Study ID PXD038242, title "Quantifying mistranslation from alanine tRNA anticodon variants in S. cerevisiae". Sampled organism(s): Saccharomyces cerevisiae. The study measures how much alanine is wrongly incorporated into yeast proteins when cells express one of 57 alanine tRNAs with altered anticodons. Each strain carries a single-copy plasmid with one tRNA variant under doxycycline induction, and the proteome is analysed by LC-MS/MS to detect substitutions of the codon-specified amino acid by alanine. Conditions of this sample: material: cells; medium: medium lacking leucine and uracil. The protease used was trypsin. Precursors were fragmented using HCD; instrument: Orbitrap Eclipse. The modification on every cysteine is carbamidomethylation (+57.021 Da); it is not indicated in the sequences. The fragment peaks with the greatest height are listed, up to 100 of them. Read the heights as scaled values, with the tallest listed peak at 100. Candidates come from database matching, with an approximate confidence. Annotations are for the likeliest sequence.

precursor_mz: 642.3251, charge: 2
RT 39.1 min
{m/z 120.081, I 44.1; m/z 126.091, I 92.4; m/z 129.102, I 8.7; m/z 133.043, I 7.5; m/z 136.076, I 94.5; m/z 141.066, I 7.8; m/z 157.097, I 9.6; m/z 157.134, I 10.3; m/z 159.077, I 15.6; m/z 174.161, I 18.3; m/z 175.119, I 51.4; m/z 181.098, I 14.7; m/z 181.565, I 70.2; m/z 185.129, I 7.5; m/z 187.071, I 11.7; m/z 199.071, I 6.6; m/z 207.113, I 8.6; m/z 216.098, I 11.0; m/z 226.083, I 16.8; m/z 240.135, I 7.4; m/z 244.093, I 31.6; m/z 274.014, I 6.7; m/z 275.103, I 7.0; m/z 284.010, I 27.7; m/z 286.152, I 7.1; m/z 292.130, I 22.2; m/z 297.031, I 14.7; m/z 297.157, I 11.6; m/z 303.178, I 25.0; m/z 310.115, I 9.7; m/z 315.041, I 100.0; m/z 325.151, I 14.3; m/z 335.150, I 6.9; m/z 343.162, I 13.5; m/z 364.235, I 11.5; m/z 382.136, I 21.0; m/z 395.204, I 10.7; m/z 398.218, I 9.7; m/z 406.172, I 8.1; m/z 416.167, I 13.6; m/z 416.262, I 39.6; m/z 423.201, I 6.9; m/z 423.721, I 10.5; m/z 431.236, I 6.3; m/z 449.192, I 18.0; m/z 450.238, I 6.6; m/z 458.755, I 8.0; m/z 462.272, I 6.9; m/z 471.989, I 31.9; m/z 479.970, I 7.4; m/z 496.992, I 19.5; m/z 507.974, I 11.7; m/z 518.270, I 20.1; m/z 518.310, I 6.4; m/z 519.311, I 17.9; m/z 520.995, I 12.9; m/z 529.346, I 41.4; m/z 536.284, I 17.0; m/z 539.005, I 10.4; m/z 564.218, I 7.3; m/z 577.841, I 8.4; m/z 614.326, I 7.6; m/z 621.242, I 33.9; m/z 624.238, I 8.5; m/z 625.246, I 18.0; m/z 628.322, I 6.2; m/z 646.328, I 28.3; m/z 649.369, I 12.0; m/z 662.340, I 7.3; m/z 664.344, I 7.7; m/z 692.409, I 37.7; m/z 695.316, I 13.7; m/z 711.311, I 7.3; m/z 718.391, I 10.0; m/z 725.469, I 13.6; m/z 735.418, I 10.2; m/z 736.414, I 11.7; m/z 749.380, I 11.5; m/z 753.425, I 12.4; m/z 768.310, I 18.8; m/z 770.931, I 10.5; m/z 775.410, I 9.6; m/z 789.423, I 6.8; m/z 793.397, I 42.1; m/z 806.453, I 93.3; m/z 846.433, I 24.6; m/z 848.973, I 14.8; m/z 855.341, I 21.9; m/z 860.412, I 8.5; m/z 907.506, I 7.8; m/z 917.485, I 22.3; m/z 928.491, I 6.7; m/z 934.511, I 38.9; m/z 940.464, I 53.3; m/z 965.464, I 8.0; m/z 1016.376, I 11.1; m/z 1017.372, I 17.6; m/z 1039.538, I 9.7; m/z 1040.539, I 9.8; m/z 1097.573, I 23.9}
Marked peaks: 175.119 = y1 +R; 303.178 = y2 +Q; 416.262 = y3 +I; 529.346 = y4 +I; 692.409 = y5 +Y; 806.453 = y6 +N; 934.511 = y7 +Q; 1097.573 = y8 +Y; 187.071 = b2 +GE; 286.152 = y2-NH3; 789.423 = y6-NH3; 917.485 = y7-NH3; 159.077 = a2; 406.172 = YQN internal; 136.076 = imm. Y
Candidates, best first: {"GEYQNYIIQR": "99%"}
PTMs: none
Formula: C57H86N16O18
Theoretical neutral mass: 1282.6306 Da
Matched intensity: 27%
Organism: Saccharomyces cerevisiae
Residues the ladder does not order: G1-E2